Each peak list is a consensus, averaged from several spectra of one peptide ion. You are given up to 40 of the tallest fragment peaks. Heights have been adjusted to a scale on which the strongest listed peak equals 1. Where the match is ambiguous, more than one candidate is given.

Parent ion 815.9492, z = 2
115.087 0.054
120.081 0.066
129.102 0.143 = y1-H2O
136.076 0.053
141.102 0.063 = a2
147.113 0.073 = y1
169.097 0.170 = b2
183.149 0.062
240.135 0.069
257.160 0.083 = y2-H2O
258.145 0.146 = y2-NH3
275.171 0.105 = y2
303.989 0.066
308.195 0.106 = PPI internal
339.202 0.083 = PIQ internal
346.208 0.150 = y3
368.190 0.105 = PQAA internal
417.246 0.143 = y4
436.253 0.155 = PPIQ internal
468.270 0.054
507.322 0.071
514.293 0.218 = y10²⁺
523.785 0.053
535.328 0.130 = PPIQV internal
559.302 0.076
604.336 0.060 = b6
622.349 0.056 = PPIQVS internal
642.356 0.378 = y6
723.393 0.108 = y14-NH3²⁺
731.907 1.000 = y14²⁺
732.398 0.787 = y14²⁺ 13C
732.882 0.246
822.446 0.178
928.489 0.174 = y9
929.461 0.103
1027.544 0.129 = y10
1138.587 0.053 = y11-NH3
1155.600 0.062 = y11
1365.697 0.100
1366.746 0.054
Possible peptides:
- PAPPIQVSAQPQAAQK: confident
Mods: none | Explained intensity: 78% | Cleavages seen: 9 of 15 | Protein match: NAD(P) transhydrogenase subunit alpha (pntA, P07001) | Location: 369-384 | Order not fixed by the main ion series: P1-A2, P3-I5, S8-Q10, P11-Q12

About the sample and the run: Origin (species): Escherichia coli. Ions fragmented via HCD.